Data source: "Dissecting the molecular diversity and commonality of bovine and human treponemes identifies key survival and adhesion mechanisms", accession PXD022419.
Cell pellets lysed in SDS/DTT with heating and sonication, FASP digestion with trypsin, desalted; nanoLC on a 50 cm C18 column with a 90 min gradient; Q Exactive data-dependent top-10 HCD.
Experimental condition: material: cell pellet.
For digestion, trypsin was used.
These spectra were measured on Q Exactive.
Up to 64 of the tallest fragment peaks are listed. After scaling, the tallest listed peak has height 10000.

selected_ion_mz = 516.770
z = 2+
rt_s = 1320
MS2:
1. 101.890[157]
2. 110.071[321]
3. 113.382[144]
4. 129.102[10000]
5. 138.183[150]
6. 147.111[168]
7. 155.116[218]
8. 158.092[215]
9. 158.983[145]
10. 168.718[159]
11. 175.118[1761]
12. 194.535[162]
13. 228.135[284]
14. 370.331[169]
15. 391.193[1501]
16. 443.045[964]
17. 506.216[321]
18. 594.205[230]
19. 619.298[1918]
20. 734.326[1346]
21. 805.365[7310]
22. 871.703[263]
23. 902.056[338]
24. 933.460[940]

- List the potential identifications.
  VKADIDTDR (0.99)

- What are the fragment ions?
  * 175.118 = y1
* 391.193 = y3
* 506.216 = y4
* 619.298 = y5
* 734.326 = y6
* 805.365 = y7
* 933.460 = y8
* 158.092 = y1-NH3